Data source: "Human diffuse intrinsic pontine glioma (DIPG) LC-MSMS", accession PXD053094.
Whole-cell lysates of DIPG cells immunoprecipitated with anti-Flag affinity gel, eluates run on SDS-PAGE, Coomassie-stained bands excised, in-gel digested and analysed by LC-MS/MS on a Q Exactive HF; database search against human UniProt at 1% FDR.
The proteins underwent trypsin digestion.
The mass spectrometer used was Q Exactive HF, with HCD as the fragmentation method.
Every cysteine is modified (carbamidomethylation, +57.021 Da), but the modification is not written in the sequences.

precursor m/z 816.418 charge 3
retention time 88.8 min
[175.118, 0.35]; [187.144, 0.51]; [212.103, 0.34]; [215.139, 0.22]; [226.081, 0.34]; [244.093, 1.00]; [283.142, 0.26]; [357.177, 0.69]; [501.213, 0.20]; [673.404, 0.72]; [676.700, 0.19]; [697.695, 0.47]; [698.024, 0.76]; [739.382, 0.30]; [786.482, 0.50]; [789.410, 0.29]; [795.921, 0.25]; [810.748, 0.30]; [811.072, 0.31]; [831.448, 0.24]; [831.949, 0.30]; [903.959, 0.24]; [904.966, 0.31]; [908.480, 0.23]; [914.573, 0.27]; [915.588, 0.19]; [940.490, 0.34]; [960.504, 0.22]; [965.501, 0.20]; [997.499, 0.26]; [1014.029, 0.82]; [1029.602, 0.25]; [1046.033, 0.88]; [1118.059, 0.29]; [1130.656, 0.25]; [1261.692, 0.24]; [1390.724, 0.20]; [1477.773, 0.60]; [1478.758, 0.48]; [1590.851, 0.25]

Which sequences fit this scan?
QDLPNAM[Oxidation]AISEMTDKLGLQSLR, 99%

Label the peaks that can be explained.
y1: 175.12
internal PN: 212.10
b2-H2O: 226.08
b2: 244.09
internal PNA: 283.14
b3: 357.18
internal PNAM[Oxidation]A: 501.21
y6: 673.40
y19^3+: 697.70
y19^3+ M+1: 698.02
y13^2+: 739.38
y7: 786.48
y14^2+: 795.92
prec-NH3^3+: 810.75
y15^2+: 831.45
y15^2+ M+1: 831.95
y16^2+: 904.97
y17-CH4SO^2+: 908.48
y8: 914.57
y17^2+: 940.49
y18-CH4SO^2+: 965.50
y18^2+: 997.50
y19-CH4SO^2+: 1014.03
y9: 1029.60
y19^2+: 1046.03
y10: 1130.66
y11: 1261.69
y12: 1390.72
y13: 1477.77
y14: 1590.85